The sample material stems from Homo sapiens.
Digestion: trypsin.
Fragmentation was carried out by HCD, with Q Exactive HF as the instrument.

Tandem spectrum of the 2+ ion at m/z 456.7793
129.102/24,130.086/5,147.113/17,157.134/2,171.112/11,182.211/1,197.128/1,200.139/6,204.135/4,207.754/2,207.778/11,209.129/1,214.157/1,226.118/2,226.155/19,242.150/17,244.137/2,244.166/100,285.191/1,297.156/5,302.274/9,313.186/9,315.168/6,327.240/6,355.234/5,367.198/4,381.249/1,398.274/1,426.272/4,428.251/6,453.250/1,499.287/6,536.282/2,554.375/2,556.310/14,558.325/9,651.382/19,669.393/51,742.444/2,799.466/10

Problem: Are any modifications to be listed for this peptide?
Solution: No modification to report.

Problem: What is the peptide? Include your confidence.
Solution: LGAIAKDPK, very high, 99%

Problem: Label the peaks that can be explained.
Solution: 129.10 is y1-H2O, 130.09 is y1-NH3, 147.11 is y1, 171.11 is b2, 200.14 is internal AK, 214.16 is a3, 226.16 is y2-H2O, 242.15 is b3, 244.17 is y2, 313.19 is internal GAIA, 315.17 is internal AKD, 327.24 is a4, 355.23 is b4, 398.27 is a5, 426.27 is b5, 428.25 is internal IAKD, 558.33 is y5, 651.38 is b7-H2O, 669.39 is b7, 742.44 is y7, 799.47 is y8

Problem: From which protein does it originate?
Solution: Collagen alpha-2(VI) chain (COL6A2, P12110), residues 645 to 653.